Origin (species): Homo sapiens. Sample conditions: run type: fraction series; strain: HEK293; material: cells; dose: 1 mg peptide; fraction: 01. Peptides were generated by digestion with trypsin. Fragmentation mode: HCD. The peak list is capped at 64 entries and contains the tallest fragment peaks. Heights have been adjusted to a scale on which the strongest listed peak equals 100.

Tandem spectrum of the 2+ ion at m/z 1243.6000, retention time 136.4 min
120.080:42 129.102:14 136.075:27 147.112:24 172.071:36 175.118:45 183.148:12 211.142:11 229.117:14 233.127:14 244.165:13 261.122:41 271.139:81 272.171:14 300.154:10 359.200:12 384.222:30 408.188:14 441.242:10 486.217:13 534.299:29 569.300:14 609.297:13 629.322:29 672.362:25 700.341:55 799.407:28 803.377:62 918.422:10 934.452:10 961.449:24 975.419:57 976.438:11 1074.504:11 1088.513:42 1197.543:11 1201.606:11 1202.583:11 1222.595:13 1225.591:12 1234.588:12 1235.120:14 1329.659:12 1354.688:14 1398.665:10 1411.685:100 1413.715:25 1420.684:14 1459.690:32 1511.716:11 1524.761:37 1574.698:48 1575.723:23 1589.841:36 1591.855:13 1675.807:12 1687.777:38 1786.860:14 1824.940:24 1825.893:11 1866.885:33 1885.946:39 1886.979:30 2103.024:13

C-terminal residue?
That is arginine (R).

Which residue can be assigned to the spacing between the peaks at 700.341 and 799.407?
Observed difference: 99.066. Matching residue: valine (V). Residue mass: 99.068.

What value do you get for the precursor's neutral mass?
Neutral mass: 2485.185 Da; formula: (m/z − 1.00728) × 2.

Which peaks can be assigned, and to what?
* 271.139 = b2
* 803.377 = y7
* 975.419 = y9
* 700.341 = b6
* 1574.698 = y14
* 175.118 = y1
* 1088.513 = y10
* 1687.777 = y15
* 172.071 = b1
* 1459.690 = y13
* 384.222 = b3
* 799.407 = b7
* 136.075 = Y immonium
* 229.117 = internal-ID
* 272.171 = y2
* 569.300 = b5
* 1786.860 = y16
* 609.297 = y5
* 1234.588 = prec-H2O++
* 359.200 = y3
* 1201.606 = y11
* 441.242 = b4

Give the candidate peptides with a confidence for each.
[+43.0058]-QVLGQMVIDEELLGDGHSYSPR
Posterior probability: 0.99

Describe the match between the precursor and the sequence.
The computed m/z is 1243.6026; the error is therefore -2.1 ppm.

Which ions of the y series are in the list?
y1, y2, y3, y5, y7, y9, y10, y11, y13, y14, y15 and y16.

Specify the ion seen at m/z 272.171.
The ion y2 gives the peak at m/z 272.171; it corresponds to the last 2 residues (PR), charge 1+.

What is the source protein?
Proteasome subunit beta type-4 (PSMB4, P28070), residues 110 to 131.